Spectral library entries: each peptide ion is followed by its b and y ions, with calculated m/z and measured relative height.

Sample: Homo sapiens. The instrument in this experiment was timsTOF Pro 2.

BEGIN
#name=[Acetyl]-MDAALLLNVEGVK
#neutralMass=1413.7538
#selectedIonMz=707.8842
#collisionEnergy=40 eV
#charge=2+
idx	m/z	Int. [%]	ion
1	289.085	75	b2
2	360.122	56	b3
3	431.159	60	b4
4	645.357	49	y6
5	758.441	100	y7
6	871.525	65	y8
7	983.523	78	b9
8	1055.646	26	y10
END

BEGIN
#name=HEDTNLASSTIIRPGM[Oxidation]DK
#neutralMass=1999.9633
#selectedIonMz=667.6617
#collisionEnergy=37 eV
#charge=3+
idx	m/z	Int. [%]	ion
1	483.183	22	b4
2	563.249	89	y5
3	597.226	78	b5
4	610.819	70	y11²⁺
5	710.310	11	b6
6	719.350	88	y6
7	832.435	12	y7
8	932.459	63	y17²⁺
9	945.519	56	y8
10	955.412	100	b9
11	1056.459	63	b10
12	1133.598	47	y10
13	1220.630	37	y11
END

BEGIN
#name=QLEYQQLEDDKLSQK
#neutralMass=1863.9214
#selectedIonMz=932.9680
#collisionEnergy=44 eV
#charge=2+
idx	m/z	Int. [%]	ion
1	371.193	78	b3
2	475.287	56	y4
3	603.382	100	y5
4	718.409	49	y6
5	790.373	50	b6
6	833.436	53	y7
7	903.457	38	b7
8	962.479	51	y8
9	1075.563	65	y9
10	1147.527	52	b9
11	1203.622	10	y10
12	1390.649	25	b11
END

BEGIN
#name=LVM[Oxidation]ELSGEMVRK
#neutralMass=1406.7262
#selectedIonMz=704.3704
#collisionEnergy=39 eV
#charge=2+
idx	m/z	Int. [%]	ion
1	303.214	45	y2
2	360.195	62	b3
3	402.282	74	y3
4	689.354	79	b6
5	719.387	66	y6
6	806.419	84	y7
7	875.418	100	b8
8	919.503	41	y8
9	1048.546	75	y9
10	1195.581	32	y10
END